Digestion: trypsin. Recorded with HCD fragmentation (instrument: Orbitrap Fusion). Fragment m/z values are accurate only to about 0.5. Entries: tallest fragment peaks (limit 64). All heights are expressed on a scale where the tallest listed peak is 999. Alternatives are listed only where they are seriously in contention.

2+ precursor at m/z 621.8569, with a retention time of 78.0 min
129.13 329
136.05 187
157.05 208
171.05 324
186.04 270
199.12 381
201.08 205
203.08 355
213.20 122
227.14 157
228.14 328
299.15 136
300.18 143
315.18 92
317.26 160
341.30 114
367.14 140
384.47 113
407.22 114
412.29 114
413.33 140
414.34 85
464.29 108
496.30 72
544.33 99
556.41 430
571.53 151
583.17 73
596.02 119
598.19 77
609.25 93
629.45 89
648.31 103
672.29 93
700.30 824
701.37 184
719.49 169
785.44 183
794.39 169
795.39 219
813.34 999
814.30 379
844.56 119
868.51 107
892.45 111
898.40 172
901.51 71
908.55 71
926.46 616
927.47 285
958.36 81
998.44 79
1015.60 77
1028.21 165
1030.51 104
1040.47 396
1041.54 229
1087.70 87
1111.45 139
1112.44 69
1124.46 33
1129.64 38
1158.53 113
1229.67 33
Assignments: 186.04 = y2-NH3; 203.08 = y2; 228.14 = a2; 299.15 = y3-H2O; 300.18 = y3-NH3; 315.18 = a3; 317.26 = y3; 407.22 = b7 2+; 412.29 = y4-H2O; 556.41 = b10 2+; 672.29 = y6; 700.30 = b6; 701.37 = b6 isotope; 795.39 = b7-H2O; 813.34 = b7; 814.30 = b7 isotope; 908.55 = b8-H2O; 926.46 = b8; 927.47 = b8 isotope; 1040.47 = b9; 1041.54 = b9 isotope; 1111.45 = b10; 1112.44 = b10 isotope
Putative peptide: VRSVEEILNAL
Probability correct: 99%
Mods: none | Calculated mass: 1241.6980 Da | Matched intensity: 55% | Bonds covered: 6 of 10 | Neutral mass: 1241.699 Da